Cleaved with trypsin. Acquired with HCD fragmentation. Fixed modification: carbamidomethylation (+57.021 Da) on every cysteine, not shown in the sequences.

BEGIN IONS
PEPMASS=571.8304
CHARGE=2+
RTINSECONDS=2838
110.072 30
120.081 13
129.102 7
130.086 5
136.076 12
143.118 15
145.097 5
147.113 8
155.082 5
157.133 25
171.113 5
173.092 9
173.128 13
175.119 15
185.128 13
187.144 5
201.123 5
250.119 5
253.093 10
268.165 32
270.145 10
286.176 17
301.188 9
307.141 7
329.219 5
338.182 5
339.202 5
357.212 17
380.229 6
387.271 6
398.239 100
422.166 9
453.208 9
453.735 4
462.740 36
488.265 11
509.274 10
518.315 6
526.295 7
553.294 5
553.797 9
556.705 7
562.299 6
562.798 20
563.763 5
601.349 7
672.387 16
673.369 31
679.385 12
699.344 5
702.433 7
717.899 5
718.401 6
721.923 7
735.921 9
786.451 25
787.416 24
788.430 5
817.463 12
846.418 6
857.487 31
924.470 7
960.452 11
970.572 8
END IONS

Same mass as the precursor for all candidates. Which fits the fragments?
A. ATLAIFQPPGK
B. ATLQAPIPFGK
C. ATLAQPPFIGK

(A)

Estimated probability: 99%
Peaks accounted for: 120.081 -> Imm-F, 129.102 -> y1-H2O, 130.086 -> y1-NH3, 145.097 -> a2, 147.113 -> y1, 155.082 -> b2-H2O, 157.133 -> int. LA-CO, 173.092 -> b2, 185.128 -> int. LA, 268.165 -> b3-H2O, 286.176 -> b3, 301.188 -> y3, 329.219 -> a4, 339.202 -> b4-H2O, 357.212 -> b4, 380.229 -> y4-H2O, 398.239 -> y4, 509.274 -> y5-NH3, 526.295 -> y5, 673.369 -> y6, 786.451 -> y7, 857.487 -> y8, 970.572 -> y9